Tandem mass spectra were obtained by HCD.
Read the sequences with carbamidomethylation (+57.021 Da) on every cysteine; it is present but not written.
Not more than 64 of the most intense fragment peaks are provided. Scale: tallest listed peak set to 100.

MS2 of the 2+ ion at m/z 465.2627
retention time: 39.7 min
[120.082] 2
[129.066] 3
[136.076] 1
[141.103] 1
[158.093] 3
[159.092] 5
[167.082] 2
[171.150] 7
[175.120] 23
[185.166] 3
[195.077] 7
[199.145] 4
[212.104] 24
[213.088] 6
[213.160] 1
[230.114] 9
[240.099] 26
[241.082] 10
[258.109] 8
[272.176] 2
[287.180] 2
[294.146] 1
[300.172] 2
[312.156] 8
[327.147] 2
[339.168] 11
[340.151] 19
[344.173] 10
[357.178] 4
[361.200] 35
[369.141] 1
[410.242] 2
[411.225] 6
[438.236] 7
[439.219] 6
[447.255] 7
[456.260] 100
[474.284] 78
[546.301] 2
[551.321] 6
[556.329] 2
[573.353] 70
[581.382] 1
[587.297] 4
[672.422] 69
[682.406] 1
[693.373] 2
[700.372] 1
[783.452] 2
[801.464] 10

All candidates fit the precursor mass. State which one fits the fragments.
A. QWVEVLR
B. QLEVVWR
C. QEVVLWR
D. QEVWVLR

Final answer: C, QEVVLWR.

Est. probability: 99%
Assigned peaks:
- 456.260: prec-18^2
- 474.284: y3
- 573.353: y4
- 672.422: y5
- 361.200: y2
- 240.099: b2-18
- 175.120: y1
- 340.151: b3-17
- 339.168: b3-18
- 344.173: y2-17
- 801.464: y6
- 241.082: b2-17
- 230.114: a2
- 258.109: b2
- 171.150: internal VV-28
- 438.236: b4-18
- 439.219: b4-17
- 551.321: b5-18
- 159.092: imm. W
- 199.145: internal VV
- 357.178: b3
- 158.093: y1-17
- 185.166: internal VL-28
- 300.172: internal LW
- 783.452: y6-18
- 287.180: y4^2
- 556.329: y4-17
- 272.176: internal LW-28
- 213.160: internal VL